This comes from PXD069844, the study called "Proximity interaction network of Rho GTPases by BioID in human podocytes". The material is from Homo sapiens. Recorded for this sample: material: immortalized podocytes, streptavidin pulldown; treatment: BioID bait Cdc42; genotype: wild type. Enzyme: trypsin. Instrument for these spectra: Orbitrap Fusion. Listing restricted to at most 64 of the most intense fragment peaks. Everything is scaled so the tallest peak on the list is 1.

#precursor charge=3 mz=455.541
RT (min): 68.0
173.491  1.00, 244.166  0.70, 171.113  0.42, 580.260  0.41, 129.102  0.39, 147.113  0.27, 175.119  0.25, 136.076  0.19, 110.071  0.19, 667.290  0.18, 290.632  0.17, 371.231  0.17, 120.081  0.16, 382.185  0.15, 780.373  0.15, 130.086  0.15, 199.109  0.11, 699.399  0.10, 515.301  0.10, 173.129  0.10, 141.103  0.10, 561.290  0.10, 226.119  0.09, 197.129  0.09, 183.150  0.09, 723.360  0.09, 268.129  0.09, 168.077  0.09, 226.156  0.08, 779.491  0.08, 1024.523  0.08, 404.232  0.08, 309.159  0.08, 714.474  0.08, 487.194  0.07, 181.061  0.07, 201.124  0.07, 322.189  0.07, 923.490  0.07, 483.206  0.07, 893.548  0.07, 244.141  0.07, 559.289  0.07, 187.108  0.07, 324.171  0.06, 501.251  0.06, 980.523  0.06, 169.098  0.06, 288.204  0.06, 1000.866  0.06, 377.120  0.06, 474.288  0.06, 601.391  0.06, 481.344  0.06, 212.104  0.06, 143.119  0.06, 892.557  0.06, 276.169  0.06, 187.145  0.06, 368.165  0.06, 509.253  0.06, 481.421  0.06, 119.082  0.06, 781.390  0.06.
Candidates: {"NM[+15.9949]SVHLSPC[+58.0055]FR": 0.99}
PTMs: oxidation on M2 and carboxymethylation on C9 | Molecular formula: C57H89N17O18S2 | Theoretical neutral mass: 1363.6013 Da | Explained intensity: 19% | Backbone bonds with an ion: 6 of 10 | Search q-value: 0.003 | Taxon: Homo sapiens | Observed mass: 1363.601 Da | Order taken from the database: N1-H5
Marked peaks:
173.491  1.00 = ?, 244.166  0.70 = ?, 171.113  0.42 = ?, 580.260  0.41 = y4+, 129.102  0.39 = ?, 147.113  0.27 = ?, 175.119  0.25 = y1+, 136.076  0.19 = ?, 110.071  0.19 = immonium H, 667.290  0.18 = y5+, 290.632  0.17 = y4++, 371.231  0.17 = ?, 120.081  0.16 = immonium F, 382.185  0.15 = ?, 780.373  0.15 = y6+, 130.086  0.15 = ?, 199.109  0.11 = ?, 699.399  0.10 = ?, 515.301  0.10 = ?, 173.129  0.10 = ?, 141.103  0.10 = ?, 561.290  0.10 = ?, 226.119  0.09 = ?, 197.129  0.09 = ?, 183.150  0.09 = ?, 723.360  0.09 = ?, 268.129  0.09 = ?, 168.077  0.09 = ?, 226.156  0.08 = ?, 779.491  0.08 = ?, 1024.523  0.08 = ?, 404.232  0.08 = ?, 309.159  0.08 = ?, 714.474  0.08 = ?, 487.194  0.07 = ?, 181.061  0.07 = ?, 201.124  0.07 = ?, 322.189  0.07 = y2+, 923.490  0.07 = ?, 483.206  0.07 = y3+, 893.548  0.07 = ?, 244.141  0.07 = ?, 559.289  0.07 = ?, 187.108  0.07 = ?, 324.171  0.06 = ?, 501.251  0.06 = ?, 980.523  0.06 = ?, 169.098  0.06 = ?, 288.204  0.06 = ?, 1000.866  0.06 = ?, 377.120  0.06 = ?, 474.288  0.06 = ?, 601.391  0.06 = ?, 481.344  0.06 = ?, 212.104  0.06 = ?, 143.119  0.06 = ?, 892.557  0.06 = ?, 276.169  0.06 = ?, 187.145  0.06 = ?, 368.165  0.06 = ?, 509.253  0.06 = ?, 481.421  0.06 = ?, 119.082  0.06 = ?, 781.390  0.06 = ?.